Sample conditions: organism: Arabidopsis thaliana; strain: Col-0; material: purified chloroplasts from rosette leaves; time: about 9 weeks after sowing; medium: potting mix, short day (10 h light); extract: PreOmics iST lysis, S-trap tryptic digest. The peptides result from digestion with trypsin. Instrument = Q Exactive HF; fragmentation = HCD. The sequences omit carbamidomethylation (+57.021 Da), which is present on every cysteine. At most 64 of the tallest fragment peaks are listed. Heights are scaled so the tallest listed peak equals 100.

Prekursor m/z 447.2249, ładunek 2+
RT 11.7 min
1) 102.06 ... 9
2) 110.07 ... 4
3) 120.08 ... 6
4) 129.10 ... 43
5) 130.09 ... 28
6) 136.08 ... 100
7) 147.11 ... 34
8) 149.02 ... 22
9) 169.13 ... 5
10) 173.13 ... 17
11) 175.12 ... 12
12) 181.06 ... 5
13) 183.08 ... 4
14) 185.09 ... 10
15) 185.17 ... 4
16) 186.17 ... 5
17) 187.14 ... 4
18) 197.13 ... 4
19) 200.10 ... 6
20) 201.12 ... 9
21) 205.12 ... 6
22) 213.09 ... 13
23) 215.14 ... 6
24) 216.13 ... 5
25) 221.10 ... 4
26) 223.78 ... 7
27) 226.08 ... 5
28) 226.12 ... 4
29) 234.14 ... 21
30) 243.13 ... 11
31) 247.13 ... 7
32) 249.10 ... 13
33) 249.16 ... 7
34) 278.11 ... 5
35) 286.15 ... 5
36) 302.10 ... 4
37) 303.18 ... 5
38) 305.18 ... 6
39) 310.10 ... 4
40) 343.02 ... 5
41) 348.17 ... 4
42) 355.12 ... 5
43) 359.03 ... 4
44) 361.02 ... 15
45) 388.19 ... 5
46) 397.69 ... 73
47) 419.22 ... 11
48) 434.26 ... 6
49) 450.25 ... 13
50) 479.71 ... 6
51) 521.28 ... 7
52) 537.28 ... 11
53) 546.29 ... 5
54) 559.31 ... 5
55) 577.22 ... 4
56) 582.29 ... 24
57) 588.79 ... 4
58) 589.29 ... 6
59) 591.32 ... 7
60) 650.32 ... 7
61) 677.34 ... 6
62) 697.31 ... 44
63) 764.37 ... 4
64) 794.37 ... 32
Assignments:
- 147.11: y1
- 305.18: y3
- 419.22: y4
- 582.29: y5
- 697.31: y6
- 794.37: y7
- 397.69: y7(2+)
- 197.13: b2
- 129.10: y1-H2O
- 130.09: y1-NH3
- 201.12: y2-NH3
- 169.13: a2
- 185.09: int. PD-CO
- 213.09: int. PD
- 278.11: int. YN
- 577.22: int. PDYNS
- 136.08: Imm-Y
What it could be:
* VPDYNSAK [90%]
Modifications: none
Elemental formula: C39H60N10O14
Calculated mass: 892.4290 Da
Precursor error: +6.9 ppm
Intensity explained: 57%
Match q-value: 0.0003